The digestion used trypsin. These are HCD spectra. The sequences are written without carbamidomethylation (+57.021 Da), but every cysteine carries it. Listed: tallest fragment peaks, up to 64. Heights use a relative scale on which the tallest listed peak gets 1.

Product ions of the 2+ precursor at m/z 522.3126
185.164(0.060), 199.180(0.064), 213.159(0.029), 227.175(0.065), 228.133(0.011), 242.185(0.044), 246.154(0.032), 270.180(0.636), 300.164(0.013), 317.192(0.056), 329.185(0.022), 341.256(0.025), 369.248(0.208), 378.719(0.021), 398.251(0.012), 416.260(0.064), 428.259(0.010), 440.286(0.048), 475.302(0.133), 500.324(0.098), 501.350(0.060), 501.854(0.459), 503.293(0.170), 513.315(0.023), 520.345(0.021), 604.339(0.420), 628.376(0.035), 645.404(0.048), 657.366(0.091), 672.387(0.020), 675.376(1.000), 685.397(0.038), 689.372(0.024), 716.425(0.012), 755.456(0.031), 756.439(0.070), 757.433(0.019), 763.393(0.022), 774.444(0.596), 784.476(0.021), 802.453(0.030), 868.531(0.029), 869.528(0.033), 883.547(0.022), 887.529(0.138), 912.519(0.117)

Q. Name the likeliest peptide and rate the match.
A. {"(+43.01)-LLVATSVAAR": 0.99}

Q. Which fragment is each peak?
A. 185.164 (internal-LV-CO), 213.159 (internal-LV), 242.185 (a2), 246.154 (y2), 270.180 (b2), 300.164 (y3-NH3), 317.192 (y3), 329.185 (y7-H2O++), 341.256 (a3), 369.248 (b3), 378.719 (y8-H2O++), 398.251 (y4-H2O), 416.260 (y4), 440.286 (b4), 503.293 (y5), 604.339 (y6), 657.366 (y7-H2O), 675.376 (y7), 756.439 (y8-H2O), 774.444 (y8), 887.529 (y9)